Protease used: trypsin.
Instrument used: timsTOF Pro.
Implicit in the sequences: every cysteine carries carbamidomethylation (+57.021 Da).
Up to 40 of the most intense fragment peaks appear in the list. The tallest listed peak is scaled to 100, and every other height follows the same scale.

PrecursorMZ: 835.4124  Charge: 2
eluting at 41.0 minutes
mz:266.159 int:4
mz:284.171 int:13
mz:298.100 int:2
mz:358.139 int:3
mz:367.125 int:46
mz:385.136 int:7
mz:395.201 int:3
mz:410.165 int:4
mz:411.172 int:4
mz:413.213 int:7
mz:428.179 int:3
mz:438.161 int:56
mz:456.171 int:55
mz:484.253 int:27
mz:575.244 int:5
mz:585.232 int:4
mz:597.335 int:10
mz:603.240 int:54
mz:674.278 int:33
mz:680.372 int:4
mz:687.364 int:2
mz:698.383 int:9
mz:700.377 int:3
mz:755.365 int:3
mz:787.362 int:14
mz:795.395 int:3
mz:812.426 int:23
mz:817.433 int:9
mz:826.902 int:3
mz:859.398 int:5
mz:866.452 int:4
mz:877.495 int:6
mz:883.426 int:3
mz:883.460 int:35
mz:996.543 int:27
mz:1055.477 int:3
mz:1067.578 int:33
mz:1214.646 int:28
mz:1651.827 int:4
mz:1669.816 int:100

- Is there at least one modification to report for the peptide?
  Yes. To be listed: cyclisation to pyroglutamate on the N-terminus.

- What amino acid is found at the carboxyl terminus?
  Lysine, written K.

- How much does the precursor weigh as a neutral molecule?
  1668.810 Da; that is (m/z − 1.00728) times 2.

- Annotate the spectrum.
  284.17 -> y2 +HK, 413.21 -> y3 +E, 484.25 -> y4 +A, 597.34 -> y5 +I, 698.38 -> y6 +T, 812.43 -> y7 +N, 883.46 -> y8 +A, 996.54 -> y9 +L, 1067.58 -> y10 +A, 1214.65 -> y11 +F, 298.10 -> b3 +(-17.03)-QAD, 385.14 -> b4 +S, 456.17 -> b5 +A, 603.24 -> b6 +F, 674.28 -> b7 +A, 787.36 -> b8 +L, 266.16 -> y2-H2O, 395.20 -> y3-H2O, 680.37 -> y6-H2O, 795.40 -> y7-NH3, 367.13 -> b4-H2O, 438.16 -> b5-H2O, 585.23 -> b6-H2O, 1055.48 -> b11-H2O, 428.18 -> a5, 575.24 -> a6, 826.90 -> prec-NH3 2+, 1669.82 -> prec

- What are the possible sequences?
  (-17.03)-QADSAFALANTIAEHK
Reliability: 99%